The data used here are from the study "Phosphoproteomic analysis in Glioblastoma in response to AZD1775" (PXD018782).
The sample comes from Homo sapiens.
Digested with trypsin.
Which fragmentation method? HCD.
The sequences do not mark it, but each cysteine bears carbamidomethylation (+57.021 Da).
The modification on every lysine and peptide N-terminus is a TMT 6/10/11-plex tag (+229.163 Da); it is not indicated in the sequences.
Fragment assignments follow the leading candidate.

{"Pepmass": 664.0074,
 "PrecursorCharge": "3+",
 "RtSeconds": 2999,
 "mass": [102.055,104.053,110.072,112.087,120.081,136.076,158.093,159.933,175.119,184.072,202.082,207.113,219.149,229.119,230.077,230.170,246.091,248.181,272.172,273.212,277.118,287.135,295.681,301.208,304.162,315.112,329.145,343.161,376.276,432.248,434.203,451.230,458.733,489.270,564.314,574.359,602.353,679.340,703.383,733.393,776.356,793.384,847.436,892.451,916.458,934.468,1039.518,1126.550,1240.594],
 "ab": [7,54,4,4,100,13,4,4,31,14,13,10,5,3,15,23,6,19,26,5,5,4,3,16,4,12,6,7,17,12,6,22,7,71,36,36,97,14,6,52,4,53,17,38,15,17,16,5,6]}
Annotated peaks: immonium E = 102.055, immonium M = 104.053, immonium R-17 = 112.087, immonium F = 120.081, y1-17 = 158.093, y1 = 175.119, whole tag = 230.170, a1 = 273.212, y2-17 = 287.135, b1 = 301.208, y2 = 304.162, b2 = 432.248, y3-17 = 434.203, y3 = 451.230, y4 = 564.314, y5 = 679.340
Peptide: AMSIMNSFVTDIFER
ID confidence: confident
Modified residues: only the fixed ones | Formula: C85[13C]4H141N20[15N]O26S2 | Theoretical neutral mass: 1988.9903 Da | Mass error: +5.1 ppm | Matched intensity: 36% | Bonds covered: 7 of 14 | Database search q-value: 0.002